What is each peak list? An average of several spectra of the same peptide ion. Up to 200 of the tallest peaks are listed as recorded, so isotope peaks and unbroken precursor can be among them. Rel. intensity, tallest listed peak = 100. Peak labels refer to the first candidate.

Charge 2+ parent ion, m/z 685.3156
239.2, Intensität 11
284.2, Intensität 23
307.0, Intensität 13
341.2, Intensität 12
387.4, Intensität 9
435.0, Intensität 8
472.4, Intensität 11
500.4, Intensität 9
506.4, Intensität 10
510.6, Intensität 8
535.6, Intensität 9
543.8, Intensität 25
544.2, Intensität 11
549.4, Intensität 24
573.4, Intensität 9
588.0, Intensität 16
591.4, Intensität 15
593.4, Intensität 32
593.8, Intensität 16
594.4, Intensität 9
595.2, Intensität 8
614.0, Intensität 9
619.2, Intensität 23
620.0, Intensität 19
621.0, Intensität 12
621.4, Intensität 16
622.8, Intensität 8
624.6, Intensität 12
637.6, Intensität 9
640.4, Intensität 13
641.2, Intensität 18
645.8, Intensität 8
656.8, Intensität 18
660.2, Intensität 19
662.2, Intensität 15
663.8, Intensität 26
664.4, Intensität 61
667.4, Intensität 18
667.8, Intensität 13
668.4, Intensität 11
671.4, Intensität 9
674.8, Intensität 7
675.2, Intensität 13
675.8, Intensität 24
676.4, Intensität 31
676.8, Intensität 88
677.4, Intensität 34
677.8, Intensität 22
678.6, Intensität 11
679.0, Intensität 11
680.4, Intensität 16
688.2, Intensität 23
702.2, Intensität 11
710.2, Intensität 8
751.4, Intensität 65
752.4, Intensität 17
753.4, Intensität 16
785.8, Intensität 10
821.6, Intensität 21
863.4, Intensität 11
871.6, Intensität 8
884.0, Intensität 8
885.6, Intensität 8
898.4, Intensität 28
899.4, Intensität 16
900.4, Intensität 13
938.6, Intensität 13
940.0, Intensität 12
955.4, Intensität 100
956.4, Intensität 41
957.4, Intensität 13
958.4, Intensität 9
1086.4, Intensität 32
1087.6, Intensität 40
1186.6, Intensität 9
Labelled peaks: 955.4 -> y8, 676.8 -> prec-H2O^2+, 751.4 -> y6, 664.4 -> y5, 956.4 -> y8 iso1, 593.4 -> y10^2+, 1086.4 -> y9, 898.4 -> y7, 543.8 -> y9^2+, 549.4 -> y4, 284.2 -> b3, 619.2 -> b6, 821.6 -> b8, 752.4 -> y6 iso1, 899.4 -> y7 iso1, 307.0 -> y2, 472.4 -> b5, 435.0 -> y3
Rank 1: IAVMGFSDNQC(+57.02)K
Estimated confidence: very strong, 99%
Calculated monoisotopic mass: 1368.6166 Da; Share of listed intensity explained: 44%; Order not shown by the fragments: I1-A2, C11-K12

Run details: The specimen is from Danio rerio. Dissociation method: CID. Fragment m/z values are accurate only to about 0.5.